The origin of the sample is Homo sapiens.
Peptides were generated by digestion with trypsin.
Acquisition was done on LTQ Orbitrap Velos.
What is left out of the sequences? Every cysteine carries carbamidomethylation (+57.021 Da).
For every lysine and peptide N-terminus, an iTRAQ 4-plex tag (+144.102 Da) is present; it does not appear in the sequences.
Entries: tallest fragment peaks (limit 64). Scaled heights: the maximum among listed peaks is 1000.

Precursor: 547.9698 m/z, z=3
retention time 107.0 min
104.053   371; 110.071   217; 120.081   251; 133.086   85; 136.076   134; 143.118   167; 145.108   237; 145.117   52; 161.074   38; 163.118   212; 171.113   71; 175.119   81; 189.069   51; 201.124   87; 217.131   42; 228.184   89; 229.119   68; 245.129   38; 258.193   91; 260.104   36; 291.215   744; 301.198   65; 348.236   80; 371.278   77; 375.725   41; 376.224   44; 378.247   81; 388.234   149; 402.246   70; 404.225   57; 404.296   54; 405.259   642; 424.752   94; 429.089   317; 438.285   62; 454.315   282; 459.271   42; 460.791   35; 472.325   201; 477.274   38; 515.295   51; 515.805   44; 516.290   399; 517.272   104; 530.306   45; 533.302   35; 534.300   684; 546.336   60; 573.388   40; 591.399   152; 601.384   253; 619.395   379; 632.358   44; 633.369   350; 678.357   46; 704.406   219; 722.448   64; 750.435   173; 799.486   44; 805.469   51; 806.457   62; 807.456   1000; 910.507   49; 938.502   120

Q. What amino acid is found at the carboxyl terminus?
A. Lysine, symbol K.

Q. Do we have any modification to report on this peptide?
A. The answer is no.

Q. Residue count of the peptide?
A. The peptide is 12 residues long.

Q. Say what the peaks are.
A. 104.05 is imm M, 120.08 is imm F, 143.12 is int AV-CO, 145.11 is intact tag, 161.07 is int MG-CO, 171.11 is int AV, 189.07 is int MG, 201.12 is int VE-CO, 229.12 is int VE, 258.19 is b1, 260.10 is int GMA, 291.22 is y1, 371.28 is b2, 388.23 is y2-NH3, 405.26 is y2, 454.32 is b3-H2O, 472.33 is b3, 516.29 is y3-H2O, 517.27 is y3-NH3, 534.30 is y3, 591.40 is a4, 601.38 is b4-H2O, 619.40 is b4, 633.37 is y4, 704.41 is y5, 750.44 is b5, 807.46 is b6, 910.51 is a7, 938.50 is b7

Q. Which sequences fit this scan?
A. LLTFMGMAVENK [secure, 99%]

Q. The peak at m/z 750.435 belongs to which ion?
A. m/z 750.435 is identified as b5, representing the first 5 residues (LLTFM), charge 1+.

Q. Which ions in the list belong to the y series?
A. y1, y2, y3, y4 and y5.

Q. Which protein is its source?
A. Eukaryotic translation initiation factor 3 subunit M (EIF3M, Q7L2H7), residues 279 to 290.